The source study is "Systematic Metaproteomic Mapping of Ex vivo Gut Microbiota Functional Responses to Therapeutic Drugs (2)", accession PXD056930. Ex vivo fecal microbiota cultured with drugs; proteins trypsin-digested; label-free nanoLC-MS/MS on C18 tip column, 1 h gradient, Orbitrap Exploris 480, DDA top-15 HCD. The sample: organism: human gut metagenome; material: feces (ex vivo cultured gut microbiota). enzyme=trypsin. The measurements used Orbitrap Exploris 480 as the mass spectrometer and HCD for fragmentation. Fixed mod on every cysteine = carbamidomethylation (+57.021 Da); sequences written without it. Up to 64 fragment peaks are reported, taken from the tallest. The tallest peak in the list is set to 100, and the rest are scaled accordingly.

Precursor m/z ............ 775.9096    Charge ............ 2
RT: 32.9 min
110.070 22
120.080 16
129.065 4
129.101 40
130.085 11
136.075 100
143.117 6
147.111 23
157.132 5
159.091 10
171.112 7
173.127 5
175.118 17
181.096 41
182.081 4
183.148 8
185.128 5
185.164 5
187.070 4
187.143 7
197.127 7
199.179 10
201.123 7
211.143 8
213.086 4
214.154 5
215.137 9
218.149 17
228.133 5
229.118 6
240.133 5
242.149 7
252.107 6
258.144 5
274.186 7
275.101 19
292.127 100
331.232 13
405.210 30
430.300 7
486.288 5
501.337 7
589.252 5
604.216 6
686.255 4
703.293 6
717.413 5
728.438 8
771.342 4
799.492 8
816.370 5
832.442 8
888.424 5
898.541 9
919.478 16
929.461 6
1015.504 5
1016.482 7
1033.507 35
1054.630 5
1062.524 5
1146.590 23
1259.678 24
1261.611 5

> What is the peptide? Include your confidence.
YQLINSDSEAVLAK
Match confidence: 99%

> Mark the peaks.
- 129.101: y1-18
- 130.085: y1-17
- 136.075: imm(Y)
- 143.117: int AV-28
- 147.111: y1
- 157.132: int LA-28
- 171.112: int AV
- 185.128: int LA
- 201.123: y2-17
- 214.154: int QL-28
- 218.149: y2
- 228.133: int IN
- 242.149: int QL
- 275.101: b2-17
- 292.127: b2
- 331.232: y3
- 405.210: b3
- 430.300: y4
- 501.337: y5
- 717.413: y7
- 832.442: y8
- 1015.504: y10-18
- 1016.482: y10-17
- 1033.507: y10
- 1146.590: y11
- 1259.678: y12

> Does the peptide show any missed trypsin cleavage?
Zero.

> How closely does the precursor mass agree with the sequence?
By calculation the m/z is 775.9067, which means an error of +3.8 ppm.

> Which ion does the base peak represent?
The signal at m/z 136.075 is annotated imm(Y): the immonium ion of tyrosine.

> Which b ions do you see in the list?
b2 and b3.